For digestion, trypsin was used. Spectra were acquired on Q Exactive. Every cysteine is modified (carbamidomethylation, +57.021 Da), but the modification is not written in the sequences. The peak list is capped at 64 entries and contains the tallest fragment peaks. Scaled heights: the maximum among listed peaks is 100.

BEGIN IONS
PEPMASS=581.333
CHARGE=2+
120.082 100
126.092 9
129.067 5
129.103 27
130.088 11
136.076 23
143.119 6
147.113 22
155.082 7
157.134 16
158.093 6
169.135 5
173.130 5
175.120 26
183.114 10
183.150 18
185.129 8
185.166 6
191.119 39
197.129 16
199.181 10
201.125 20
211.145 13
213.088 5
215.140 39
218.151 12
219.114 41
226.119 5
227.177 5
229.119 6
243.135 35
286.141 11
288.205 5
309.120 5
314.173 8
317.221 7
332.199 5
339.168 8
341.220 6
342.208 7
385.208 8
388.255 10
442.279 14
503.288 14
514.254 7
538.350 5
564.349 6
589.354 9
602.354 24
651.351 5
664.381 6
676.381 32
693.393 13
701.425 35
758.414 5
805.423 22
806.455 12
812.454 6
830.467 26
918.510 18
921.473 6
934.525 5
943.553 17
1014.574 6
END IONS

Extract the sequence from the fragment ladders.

Since the precursor at m/z 581.333 has charge 2+, its neutral mass is 1160.651 Da.

Start at 19.018 (water plus a proton) and follow the y series from the C-terminus:
y1 147.113: +128.095 = K
y2 218.151: +71.038 = A
y3 317.221: +99.070 = V
y4 388.255: +71.034 = A
y5 503.288: +115.033 = D
y6 602.354: +99.066 = V
y7 701.425: +99.071 = V
y8 830.467: +129.042 = E
y9 943.553: +113.086 = L/I
MH+ - last y ion: 218.11 = maybe A + F; order not shown

b series from the N-terminal end, starting value H+ (1.007):
b2 219.114: +218.107 = maybe A + F; order not shown
b3 332.199: +113.085 = L/I

Combined: [218.107]LEVVDAVAK. These steps give only the mass of each gap. Any L could be I.

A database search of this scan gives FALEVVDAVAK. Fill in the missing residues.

218.107 = FA (calculated 218.106)
The peptide's calculated mass is 1160.644 Da.

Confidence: 99%
Marked peaks: F immonium 120.082; y1-18 129.103; y1-17 130.088; y1 147.113; int. AL-28 157.134; int. AL 185.129; a2 191.119; y2-17 201.125; int. LE-28 215.140; y2 218.151; b2 219.114; int. EV 229.119; int. LE 243.135; int. VDA 286.141; int. ALE 314.173; y3 317.221; b3 332.199; y7-18^2 342.208; int. VVDA 385.208; y4 388.255; y5 503.288; y6 602.354; y7 701.425; y8-18 812.454; y8 830.467; y9 943.553